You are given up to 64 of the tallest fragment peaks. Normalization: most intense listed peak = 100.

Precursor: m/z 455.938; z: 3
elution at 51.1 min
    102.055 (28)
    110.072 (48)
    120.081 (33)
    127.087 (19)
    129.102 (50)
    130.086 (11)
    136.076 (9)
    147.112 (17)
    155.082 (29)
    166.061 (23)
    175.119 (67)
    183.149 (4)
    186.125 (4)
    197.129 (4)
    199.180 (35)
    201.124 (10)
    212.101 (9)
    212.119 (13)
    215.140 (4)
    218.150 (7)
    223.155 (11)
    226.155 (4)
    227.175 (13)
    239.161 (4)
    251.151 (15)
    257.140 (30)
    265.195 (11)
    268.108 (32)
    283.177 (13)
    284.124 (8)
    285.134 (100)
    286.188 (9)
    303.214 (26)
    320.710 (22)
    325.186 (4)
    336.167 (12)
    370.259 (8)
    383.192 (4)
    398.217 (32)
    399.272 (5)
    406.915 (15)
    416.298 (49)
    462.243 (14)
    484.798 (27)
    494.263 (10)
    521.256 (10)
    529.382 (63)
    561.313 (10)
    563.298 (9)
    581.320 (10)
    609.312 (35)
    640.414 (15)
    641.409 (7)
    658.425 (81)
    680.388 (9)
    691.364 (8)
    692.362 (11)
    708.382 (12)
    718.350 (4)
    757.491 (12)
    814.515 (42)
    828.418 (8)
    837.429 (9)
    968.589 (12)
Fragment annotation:
* 285.13 = b2+
* 658.43 = y5+
* 175.12 = y1+
* 529.38 = y4+
* 416.30 = y3+
* 110.07 = immonium H
* 814.52 = y7+
* 199.18 = LL-CO internal
* 609.31 = b6+
* 120.08 = immonium F
* 398.22 = b3+
* 257.14 = a2+
* 155.08 = GP internal
* 102.06 = immonium E
* 484.80 = y9++
* 303.21 = y2+
* 320.71 = y5-H2O++
* 127.09 = GP-CO internal
* 251.15 = HL internal
* 406.92 = y11+++
* 640.41 = y5-H2O+
* 227.18 = LL internal
* 708.38 = b7+
* 968.59 = y9+
* 757.49 = y6+
* 265.20 = y4++
* 223.16 = HL-CO internal
* 581.32 = a6+
* 286.19 = y2-NH3+
* 837.43 = b8+
* 680.39 = a7+
* 212.10 = GPG internal
* 399.27 = y3-NH3+
* 383.19 = PGVE internal
* 325.19 = LGPG internal
Best candidate: FHLGPGVELLKR
Posterior probability: 99%
Could also be: n/a
PTMs: none
Chemical formula: C64H104N18O15
Calculated monoisotopic mass: 1364.7929 Da
Intensity explained: 74%
Bond coverage: 10 of 11
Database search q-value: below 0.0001
Organism: Dreissena polymorpha
Order not shown by the fragments: G4-P5

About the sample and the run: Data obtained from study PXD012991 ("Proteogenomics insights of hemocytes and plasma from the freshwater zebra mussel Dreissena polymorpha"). The sample was prepared from Dreissena polymorpha. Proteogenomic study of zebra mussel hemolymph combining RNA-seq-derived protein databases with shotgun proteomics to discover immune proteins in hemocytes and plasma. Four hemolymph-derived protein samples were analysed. The protease here was trypsin. The spectra were recorded on Q Exactive.